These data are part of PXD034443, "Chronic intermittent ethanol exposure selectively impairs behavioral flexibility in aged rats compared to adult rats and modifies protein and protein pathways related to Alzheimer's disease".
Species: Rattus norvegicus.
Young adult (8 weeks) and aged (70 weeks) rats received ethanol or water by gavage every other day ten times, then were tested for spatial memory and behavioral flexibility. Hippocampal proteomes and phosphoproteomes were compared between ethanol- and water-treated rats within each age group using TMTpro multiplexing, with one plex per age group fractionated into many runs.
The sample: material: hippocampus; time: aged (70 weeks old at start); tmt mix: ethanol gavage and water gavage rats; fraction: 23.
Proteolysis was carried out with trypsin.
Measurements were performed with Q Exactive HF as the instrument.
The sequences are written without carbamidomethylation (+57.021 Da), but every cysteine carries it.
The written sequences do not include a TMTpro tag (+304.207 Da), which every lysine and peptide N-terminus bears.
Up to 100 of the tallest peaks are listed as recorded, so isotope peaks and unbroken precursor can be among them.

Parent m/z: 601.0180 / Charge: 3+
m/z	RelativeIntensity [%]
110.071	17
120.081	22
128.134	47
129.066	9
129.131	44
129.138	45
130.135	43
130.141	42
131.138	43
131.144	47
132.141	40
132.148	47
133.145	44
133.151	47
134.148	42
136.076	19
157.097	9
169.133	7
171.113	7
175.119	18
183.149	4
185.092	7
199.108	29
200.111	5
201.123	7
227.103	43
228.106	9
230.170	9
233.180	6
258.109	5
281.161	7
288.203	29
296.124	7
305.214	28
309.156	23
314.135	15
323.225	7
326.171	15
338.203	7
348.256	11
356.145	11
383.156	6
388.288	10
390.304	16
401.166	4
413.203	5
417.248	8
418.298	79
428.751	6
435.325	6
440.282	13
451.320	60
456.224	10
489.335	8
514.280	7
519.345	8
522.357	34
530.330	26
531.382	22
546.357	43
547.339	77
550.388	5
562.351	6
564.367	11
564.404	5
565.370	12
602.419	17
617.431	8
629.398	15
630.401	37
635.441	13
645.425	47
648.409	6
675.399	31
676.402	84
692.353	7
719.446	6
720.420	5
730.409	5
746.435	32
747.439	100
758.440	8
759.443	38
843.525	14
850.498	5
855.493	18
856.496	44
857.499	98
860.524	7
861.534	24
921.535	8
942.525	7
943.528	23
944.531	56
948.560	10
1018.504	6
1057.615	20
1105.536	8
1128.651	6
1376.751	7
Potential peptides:
1. LEQALSPEVLELR - 99%
Modifications: only the fixed ones | Chemical formula: C74[13C]7H138N18[15N]2O25 | Intensity explained: 44% | Bond coverage: 12 of 12 | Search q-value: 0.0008 | Protein match: BolA-like protein 1 (Bola1, A0A8I6AAH7) | Location: 40-52 | Order not fixed by the main ion series: none
Assigned peaks:
128.134	reporter
129.131	reporter
129.138	reporter
130.135	reporter
130.141	reporter
131.138	reporter
131.144	reporter
132.141	reporter
132.148	reporter
133.145	reporter
133.151	reporter
134.148	reporter
175.119	y1
288.203	y2
296.124	internal SPE-H2O
305.214	tag ion
314.135	internal SPE
326.171	internal PEV
390.304	a1
413.203	internal SPEV
417.248	y3
418.298	b1
519.345	a2
530.330	y4
547.339	b2
629.398	y5
675.399	b3
746.435	b4
758.440	y6
855.493	y7
942.525	y8